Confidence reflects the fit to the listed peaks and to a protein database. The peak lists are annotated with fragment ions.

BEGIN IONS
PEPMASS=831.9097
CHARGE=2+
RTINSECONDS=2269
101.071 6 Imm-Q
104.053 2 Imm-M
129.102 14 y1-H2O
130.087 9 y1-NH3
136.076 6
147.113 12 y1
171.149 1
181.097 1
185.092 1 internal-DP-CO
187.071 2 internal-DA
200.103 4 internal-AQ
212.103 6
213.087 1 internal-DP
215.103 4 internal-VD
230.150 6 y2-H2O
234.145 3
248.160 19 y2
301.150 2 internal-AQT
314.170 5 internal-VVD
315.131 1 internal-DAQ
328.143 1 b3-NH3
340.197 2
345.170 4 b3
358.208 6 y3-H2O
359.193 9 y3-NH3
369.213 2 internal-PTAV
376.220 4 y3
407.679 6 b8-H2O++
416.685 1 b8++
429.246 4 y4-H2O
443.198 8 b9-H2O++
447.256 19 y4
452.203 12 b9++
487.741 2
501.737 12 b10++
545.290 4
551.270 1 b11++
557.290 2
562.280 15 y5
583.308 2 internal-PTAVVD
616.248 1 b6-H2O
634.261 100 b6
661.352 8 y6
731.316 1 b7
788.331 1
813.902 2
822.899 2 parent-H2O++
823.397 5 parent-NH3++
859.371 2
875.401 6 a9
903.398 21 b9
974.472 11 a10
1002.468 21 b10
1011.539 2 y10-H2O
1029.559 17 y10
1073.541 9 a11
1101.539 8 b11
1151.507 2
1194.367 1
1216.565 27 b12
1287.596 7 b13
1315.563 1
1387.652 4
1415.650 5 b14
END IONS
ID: MGRSSDPTAVVDAQTK
How sure: confident, 99%
Mods: none; Elemental formula: C67H115N21O26S; Mass error: +0.3 ppm; Bond coverage: 11 of 15; Species: Mus musculus

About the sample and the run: The sample was taken from Mus musculus. Recorded for this sample: fraction: SAX fraction pH 11. Enzymatic digestion was performed using trypsin. Spectra were acquired by HCD fragmentation.